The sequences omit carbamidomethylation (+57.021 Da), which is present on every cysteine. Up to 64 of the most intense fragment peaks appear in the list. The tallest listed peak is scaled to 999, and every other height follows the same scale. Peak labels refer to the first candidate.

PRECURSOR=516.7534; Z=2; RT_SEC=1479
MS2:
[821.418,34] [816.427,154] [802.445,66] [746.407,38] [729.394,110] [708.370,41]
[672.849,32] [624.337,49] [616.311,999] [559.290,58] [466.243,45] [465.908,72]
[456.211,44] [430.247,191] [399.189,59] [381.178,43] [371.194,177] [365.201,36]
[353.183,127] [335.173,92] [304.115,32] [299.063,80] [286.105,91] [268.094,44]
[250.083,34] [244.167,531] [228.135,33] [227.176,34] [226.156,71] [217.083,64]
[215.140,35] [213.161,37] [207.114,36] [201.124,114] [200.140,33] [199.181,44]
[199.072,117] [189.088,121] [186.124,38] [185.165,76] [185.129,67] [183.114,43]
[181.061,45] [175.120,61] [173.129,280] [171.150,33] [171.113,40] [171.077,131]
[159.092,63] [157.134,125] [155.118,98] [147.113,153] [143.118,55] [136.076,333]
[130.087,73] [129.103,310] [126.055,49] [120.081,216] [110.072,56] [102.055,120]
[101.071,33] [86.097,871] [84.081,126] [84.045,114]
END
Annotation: 616.311 y5, 86.097 imm L/I, 244.167 y2, 129.103 y1-H2O, 173.129 internal SI-CO, 430.247 y3, 816.427 y7, 147.113 y1, 84.081 imm K-NH3, 189.088 a2, 102.055 a1, 199.072 b2-H2O, 84.045 imm E-H2O, 201.124 internal SI, 729.394 y6, 286.105 b3-H2O, 130.087 y1-NH3, 226.156 y2-H2O, 217.083 b2, 159.092 imm W, 399.189 b4-H2O, 559.290 y4, 143.118 internal IG-CO, 456.211 b5-H2O, 183.114 internal SI-H2O, 171.113 internal IG, 365.201 y6++, 304.115 b3
Best candidate: ESSIGEWPK
Estimated probability: 0.99
Other contenders: none close
Modifications: none; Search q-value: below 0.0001; Observed mass: 1031.492 Da; Residues the ladder does not order: E1-S2

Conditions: Conditions of this sample: organism: mouse cecal microbiota; treatment: 100% U-13C glucose labelling; medium: deoxygenated M9 medium with 0.3 g/L sodium thioglycolate; setting: anaerobic incubation. Digestion was done with trypsin. How were the spectra acquired? On Orbitrap Fusion Lumos, using HCD.